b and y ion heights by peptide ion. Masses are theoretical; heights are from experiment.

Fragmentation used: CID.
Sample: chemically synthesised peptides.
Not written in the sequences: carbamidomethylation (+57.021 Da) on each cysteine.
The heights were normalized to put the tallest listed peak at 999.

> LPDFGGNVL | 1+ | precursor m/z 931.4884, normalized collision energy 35
326.17	17	b3
345.21	6	y3
402.23	2	y4
459.26	12	y5
473.24	67	b4
530.26	80	b5
587.28	84	b6
606.32	147	y6
701.33	476	b7
721.35	28	y7
800.39	999	b8
818.40	285	y8

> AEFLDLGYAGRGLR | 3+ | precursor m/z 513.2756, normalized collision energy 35
173.12	73	y3++
175.12	5	y1
201.09	160	b2
251.17	4	y4++
279.68	5	y5++
288.20	3	y2
315.20	13	y6++
345.22	6	y3
348.16	85	b3
396.73	32	y7++
425.24	135	y8++
461.24	44	b4
481.78	101	y9++
539.29	336	y10++
558.35	7	y5
576.27	22	b5
595.84	210	y11++
625.81	4	b12++
629.38	1	y6
669.37	999	y12++
682.35	6	b13++
689.35	26	b6
733.89	33	y13++
746.37	9	b7
792.45	2	y7
849.47	1	y8
909.44	3	b8
962.55	1	y9
980.47	2	b9
1037.49	1	b10
1077.58	1	y10
1193.59	1	b11

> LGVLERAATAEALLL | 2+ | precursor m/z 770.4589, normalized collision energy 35
245.19	23	y2
270.18	3	b3
358.27	12	y3
370.23	3	b7++
383.27	5	b4
405.75	1	b8++
429.31	23	y4
456.27	3	b9++
491.79	6	b10++
512.31	15	b5
556.31	49	b11++
558.35	41	y5
579.33	3	y11++
591.83	538	b12++
629.39	247	y6
635.87	4	y12++
648.37	999	b13++
668.41	29	b6
685.41	2	y13++
704.91	787	b14++
713.92	36	y14++
730.43	36	y7
739.45	28	b7
801.47	6	y8
810.48	90	b8
872.51	4	y9
911.53	121	b9
982.57	109	b10
1028.61	8	y10
1111.61	108	b11
1157.65	5	y11
1182.65	85	b12
1270.74	4	y12
1295.73	120	b13
1369.80	1	y13
1408.82	2	b14
1426.83	1	y14

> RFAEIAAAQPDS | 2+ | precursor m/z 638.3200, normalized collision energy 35
221.08	15	y2
304.18	6	b2
318.13	470	y3
375.21	16	b3
380.21	26	b7++
415.73	51	b8++
446.19	113	y4
479.76	38	b9++
504.26	47	b4
517.23	45	y5
528.29	61	b10++
585.80	213	b11++
588.26	63	y6
617.34	80	b5
659.30	42	y7
688.38	87	b6
759.41	139	b7
772.38	230	y8
830.45	228	b8
901.43	11	y9
958.51	999	b9
972.46	5	y10
1055.56	17	b10
1119.53	1	y11
1170.59	2	b11

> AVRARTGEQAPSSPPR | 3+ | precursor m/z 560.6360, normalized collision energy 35
164.11	1	b3++
171.11	10	b2
175.12	38	y1
185.12	20	y3++
272.15	32	y5++
272.17	32	y2
277.68	40	b5++
320.67	163	y6++
327.21	51	b3
328.20	24	b6++
356.19	7	y7++
356.71	42	b7++
369.22	140	y3
420.22	7	y8++
421.24	377	b8++
456.26	135	y4
485.26	266	b9++
513.25	19	y10++
520.78	319	b10++
543.29	250	y5
569.31	22	b11++
612.83	113	b12++
640.34	999	y6
655.40	11	b6
656.34	719	b13++
677.35	309	y13++
704.87	40	b14++
711.38	234	y7
712.42	80	b7
753.39	240	b15++
755.40	14	y14++
839.44	145	y8
841.46	27	b8
968.48	8	y9
969.52	8	b9
1025.50	33	y10
1040.56	5	b10
1126.55	19	y11
1311.68	1	b13
1408.73	1	b14